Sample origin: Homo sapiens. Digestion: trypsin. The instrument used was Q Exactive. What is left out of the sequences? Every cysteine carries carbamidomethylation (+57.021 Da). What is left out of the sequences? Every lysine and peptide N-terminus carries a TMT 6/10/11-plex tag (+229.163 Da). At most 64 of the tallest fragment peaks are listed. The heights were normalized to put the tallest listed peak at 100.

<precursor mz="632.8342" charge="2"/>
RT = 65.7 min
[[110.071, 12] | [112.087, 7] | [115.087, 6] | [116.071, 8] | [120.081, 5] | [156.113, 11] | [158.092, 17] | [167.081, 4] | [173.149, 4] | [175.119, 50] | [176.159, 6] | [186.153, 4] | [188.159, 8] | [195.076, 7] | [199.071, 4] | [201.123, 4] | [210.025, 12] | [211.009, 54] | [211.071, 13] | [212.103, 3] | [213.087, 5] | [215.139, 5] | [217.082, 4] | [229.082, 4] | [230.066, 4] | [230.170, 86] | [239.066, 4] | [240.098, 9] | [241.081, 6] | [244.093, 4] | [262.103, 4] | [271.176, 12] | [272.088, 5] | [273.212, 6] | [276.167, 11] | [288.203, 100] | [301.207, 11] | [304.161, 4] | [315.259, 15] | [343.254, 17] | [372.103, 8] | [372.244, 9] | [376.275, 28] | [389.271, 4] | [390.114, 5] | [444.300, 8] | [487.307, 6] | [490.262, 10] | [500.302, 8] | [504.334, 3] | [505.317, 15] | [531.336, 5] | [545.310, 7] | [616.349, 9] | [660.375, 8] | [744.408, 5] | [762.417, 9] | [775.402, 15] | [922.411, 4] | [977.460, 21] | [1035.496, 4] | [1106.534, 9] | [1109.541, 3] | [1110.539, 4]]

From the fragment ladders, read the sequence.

Converting the precursor at m/z 632.8342 (2+) to neutral mass gives 1263.654 Da.

y ions: C-terminus first, starting mass water plus a proton (19.018):
y1 175.119: +156.101 = R
y2 288.203: +113.084 = L/I
y4 490.262: +202.059 = a gap that could be A + M, or D + S
y? 922.411: +432.149 = unidentified residues
The last y ion falls 342.25 short of MH+, which corresponds to L/I with the terminal +229.16

b ions, from the N-terminus, starting at a proton (1.007):
b1 343.254: +342.247 = L/I with the terminal +229.16
b2 444.300: +101.046 = T
b3 531.336: +87.036 = S
b4 660.375: +129.039 = E
b5 775.402: +115.027 = D
b7 977.460: +202.058 = a gap that could be A + M, or D + S
MH+ minus water minus the last b ion: 269.19 = a gap that could be L/I + R

Combined: LTSED<202.058>LR. These steps give only the mass of each gap. Any L could be I.

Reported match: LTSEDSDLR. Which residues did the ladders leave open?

202.058 = SD (calculated 202.059)
Peptide mass: 1263.651 Da (calculated).

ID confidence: secure, 99%
Peak identities: 112.087 (R-17 immonium) | 158.092 (y1-17) | 175.119 (y1) | 230.170 (tag ion) | 271.176 (y2-17) | 288.203 (y2) | 315.259 (a1) | 343.254 (b1) | 444.300 (b2) | 490.262 (y4) | 531.336 (b3) | 660.375 (b4) | 775.402 (b5) | 922.411 (y8) | 977.460 (b7)